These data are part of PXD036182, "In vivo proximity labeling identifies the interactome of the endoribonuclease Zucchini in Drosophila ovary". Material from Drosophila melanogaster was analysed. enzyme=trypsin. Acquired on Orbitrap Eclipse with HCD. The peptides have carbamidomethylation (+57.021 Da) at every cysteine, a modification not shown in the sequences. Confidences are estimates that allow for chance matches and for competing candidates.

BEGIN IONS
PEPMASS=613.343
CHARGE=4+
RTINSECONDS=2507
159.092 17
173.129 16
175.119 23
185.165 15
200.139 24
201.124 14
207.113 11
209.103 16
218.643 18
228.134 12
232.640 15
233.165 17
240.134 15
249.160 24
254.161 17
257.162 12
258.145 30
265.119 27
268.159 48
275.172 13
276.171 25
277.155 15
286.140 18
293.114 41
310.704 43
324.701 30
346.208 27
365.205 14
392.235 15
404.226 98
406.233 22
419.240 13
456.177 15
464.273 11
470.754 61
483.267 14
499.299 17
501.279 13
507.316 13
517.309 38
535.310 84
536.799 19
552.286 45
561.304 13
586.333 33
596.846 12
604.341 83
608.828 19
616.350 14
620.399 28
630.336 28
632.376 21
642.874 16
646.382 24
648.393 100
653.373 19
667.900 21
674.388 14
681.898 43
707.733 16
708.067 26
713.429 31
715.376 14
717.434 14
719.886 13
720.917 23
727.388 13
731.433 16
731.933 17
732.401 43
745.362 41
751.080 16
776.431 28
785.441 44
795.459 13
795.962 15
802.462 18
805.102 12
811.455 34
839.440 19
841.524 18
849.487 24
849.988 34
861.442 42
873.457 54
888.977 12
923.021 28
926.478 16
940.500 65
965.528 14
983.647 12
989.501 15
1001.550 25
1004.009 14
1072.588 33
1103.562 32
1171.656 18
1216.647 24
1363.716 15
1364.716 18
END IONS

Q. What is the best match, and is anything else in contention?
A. TGRALLTKFGFVAVQEQSLGATR - very high

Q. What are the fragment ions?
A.
mz,ion
404.226,y4
604.341,y6
681.898,b13^2
732.401,y7
861.442,y8
517.309,y5
586.333,y6-H2O
713.429,b7
258.145,SLG internal
646.382,b12^2
175.119,y1
841.524,b8
499.299,b5
731.933,b14^2 M+1
731.433,b14^2
240.134,SLG-H2O internal
989.501,y9
795.962,b15^2 M+1
715.376,y7-NH3
616.350,b17^3
795.459,b15^2
596.846,b11^2

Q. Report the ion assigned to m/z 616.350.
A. Peak at m/z 616.350, assigned b17^3: the first 17 residues (TGRALLTKFGFVAVQEQ), charge 3+.